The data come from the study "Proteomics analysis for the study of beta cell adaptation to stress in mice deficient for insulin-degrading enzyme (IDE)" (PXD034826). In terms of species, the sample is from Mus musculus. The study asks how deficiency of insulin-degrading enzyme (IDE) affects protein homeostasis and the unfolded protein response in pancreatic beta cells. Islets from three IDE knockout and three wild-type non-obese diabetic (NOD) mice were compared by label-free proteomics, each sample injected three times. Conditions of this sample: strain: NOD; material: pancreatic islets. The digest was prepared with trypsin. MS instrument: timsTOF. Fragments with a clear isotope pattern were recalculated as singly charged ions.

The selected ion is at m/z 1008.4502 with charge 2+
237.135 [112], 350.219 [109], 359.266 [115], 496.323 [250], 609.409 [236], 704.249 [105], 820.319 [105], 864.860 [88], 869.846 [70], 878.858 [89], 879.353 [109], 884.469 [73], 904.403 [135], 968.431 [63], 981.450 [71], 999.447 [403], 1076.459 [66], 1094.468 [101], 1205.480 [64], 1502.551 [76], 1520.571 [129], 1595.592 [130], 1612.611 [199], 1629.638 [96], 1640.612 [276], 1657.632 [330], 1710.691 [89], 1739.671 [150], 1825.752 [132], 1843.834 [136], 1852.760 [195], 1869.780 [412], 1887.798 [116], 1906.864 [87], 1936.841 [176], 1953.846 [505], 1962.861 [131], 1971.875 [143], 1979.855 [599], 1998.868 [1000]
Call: QQTQHAVEGDC(+57.02)DIHVLK and a calcium ion in place of two protons (+37.947 Da), position not fixed by the fragments, about even, 40%
Neutral mass: 2014.886 Da
Explained peaks: y3+ (359.266) | y4+ (496.323) | y5+ (609.409) | y7+ (884.469) | b12++ (704.249) | b13+ (1520.571) | b14+ (1657.632) | b15++ (878.858) | b16+ (1869.780) | y10-H2O+ (1205.480) | b13-H2O+ (1502.551) | b14-NH3+ (1640.612) | b14-H2O++ (820.319) | b15-NH3+ (1739.671) | b15-H2O++ (869.846) | b16-NH3+ (1852.760) | a14+ (1629.638) | parent-H2O++ (999.447) | int HV (237.135) | int IHV (350.219) | b15++ isotope (879.353)